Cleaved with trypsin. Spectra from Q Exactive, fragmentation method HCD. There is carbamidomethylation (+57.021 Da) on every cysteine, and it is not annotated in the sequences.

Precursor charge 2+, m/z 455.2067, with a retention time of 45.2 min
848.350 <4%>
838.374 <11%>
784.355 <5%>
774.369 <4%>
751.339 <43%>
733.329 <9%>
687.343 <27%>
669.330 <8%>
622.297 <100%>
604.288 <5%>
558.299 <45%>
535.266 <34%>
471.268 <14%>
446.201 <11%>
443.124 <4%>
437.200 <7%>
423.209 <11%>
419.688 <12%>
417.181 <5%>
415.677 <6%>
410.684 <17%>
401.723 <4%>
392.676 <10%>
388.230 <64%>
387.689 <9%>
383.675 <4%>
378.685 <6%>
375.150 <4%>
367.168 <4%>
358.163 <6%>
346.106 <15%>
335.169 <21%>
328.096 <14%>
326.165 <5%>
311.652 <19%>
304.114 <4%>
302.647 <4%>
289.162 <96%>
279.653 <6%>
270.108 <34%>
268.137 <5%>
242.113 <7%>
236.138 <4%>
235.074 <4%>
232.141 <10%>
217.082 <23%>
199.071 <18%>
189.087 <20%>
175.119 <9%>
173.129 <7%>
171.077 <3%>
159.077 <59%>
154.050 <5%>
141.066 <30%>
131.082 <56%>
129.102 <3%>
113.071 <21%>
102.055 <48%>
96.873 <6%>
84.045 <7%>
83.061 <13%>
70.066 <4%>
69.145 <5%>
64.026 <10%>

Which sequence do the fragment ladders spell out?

Since the precursor at m/z 455.2067 has charge 2+, its neutral mass is 908.399 Da.

We read the y series from the C-terminus, starting from water plus a proton (19.018):
y1 175.119: +156.101 = R
y2 232.141: +57.022 = G
y3 289.162: +57.021 = G
y4 388.230: +99.068 = V
y5 535.266: +147.036 = M(+15.99)
y6 622.297: +87.031 = S
y7 751.339: +129.042 = E
y8 838.374: +87.035 = S
Whole peptide (MH+) minus the last y ion: 71.03 = A

b ions, from the N-terminus, starting at a proton (1.007):
b2 159.077: +158.070 = tentatively A + S, or G + T, order unknown
b4 375.150: +216.073 = tentatively D + T, or E + S, order unknown

The peptide comes out as ASESM[Oxidation]VGGR, calculated mass 908.402 Da.

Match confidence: 90%
Labelled peaks: y6 622.297, y3 289.162, y4 388.230, b2 159.077, a2 131.082, Imm-E 102.055, y6-CH4SO 558.299, y7 751.339, y5 535.266, b3-H2O 270.108, b2-H2O 141.066, y7-CH4SO 687.343, SE internal 217.082, SE-CO internal 189.087, y6^2 311.652, SE-H2O internal 199.071, y8-H2O^2 410.684, y5-CH4SO 471.268, y8^2 419.688, prec-H2O^2 446.201, prec-CH4SO^2 423.209, y8 838.374, y2 232.141, y8-CH4SO^2 387.689, y7-H2O 733.329, y1 175.119, Imm-E-H2O 84.045, y6-CH4SO^2 279.653, y5^2 268.137, y6-H2O 604.288, y6-H2O^2 302.647, b4 375.150, y5-CH4SO^2 236.138, SM[Oxidation] internal 235.074, SES internal 304.114, y7-H2O^2 367.168, y8-CH4SO 774.369